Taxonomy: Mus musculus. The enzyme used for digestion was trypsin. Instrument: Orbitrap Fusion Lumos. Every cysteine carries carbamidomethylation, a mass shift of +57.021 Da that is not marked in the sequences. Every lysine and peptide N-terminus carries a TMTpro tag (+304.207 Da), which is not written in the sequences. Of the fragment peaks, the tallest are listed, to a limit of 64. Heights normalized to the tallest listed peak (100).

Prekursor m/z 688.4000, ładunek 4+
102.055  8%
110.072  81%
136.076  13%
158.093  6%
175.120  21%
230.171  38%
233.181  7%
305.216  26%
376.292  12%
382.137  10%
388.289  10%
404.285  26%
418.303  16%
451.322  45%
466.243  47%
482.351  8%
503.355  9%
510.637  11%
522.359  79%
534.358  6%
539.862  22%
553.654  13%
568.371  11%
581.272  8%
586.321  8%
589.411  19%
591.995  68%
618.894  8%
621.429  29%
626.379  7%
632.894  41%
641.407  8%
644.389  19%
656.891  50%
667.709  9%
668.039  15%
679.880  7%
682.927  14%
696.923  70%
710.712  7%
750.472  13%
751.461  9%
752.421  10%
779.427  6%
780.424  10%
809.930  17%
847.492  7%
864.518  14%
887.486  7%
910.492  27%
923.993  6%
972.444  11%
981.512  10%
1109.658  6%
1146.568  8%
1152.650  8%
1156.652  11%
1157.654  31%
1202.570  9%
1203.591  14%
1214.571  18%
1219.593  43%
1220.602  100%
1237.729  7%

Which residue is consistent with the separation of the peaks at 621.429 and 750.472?
A residue mass of 129.043, that of glutamate (E), matches the observed gap of 129.043.

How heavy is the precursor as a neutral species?
Applying (m/z − 1.00728) × 4 yields 2749.571 Da.

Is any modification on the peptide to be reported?
None.

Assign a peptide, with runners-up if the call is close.
IIKDGEQHEDLNEVAK [0.90]

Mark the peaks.
110.072  H immonium
522.359  y_2
696.923  b_7++
591.995  b_10+++
451.322  y_1
632.894  b_6++
621.429  y_3
305.216  intact tag
539.862  b_4++
418.303  b_1
668.039  b_12+++ iso1
864.518  y_5
750.472  y_4
553.654  b_9+++
510.637  b_8+++
568.371  b_5++
382.137  int(HED)
667.709  b_12+++
482.351  b_3++
102.055  E immonium
710.712  b_13+++
847.492  y_5-NH3
887.486  b_10++